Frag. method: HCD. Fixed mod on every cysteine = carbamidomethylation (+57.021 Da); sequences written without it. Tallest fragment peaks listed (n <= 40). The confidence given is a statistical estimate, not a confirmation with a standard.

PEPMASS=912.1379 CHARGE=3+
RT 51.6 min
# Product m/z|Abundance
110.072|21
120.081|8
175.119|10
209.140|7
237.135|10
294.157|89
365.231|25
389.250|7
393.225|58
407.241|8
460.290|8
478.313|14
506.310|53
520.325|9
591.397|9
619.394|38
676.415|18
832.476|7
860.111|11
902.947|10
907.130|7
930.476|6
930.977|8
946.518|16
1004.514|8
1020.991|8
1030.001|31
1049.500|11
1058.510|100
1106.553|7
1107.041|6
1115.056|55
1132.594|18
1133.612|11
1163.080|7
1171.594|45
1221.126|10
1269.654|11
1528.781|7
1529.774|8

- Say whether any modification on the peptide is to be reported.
  No modification to report.

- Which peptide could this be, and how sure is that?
  VGHVIIGPSASGMGTTHWNQMLATLR - 99%

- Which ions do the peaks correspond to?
  y(20)(2+) (1058.510), b(3) (294.157), b(4) (393.225), y(21)(2+) (1115.056), b(5) (506.310), y(22)(2+) (1171.594), b(6) (619.394), y(19)(2+) (1030.001), a(4) (365.231), imm. H (110.072), b(7) (676.415), y(9) (1132.594), y(8) (946.518), a(5) (478.313), y(20)-H2O(2+) (1049.500), y(24)(3+) (860.111), y(10) (1269.654), internal HV (237.135), y(1) (175.119), y(23)(2+) (1221.126), a(6) (591.397), internal GHVI (407.241), y(4) (460.290), y(19)-H2O(2+) (1020.991), y(13) 13C (1529.774), y(3) (389.250), y(22)-NH3(2+) (1163.080), internal HV-CO (209.140), y(7) (832.476), y(13) (1528.781)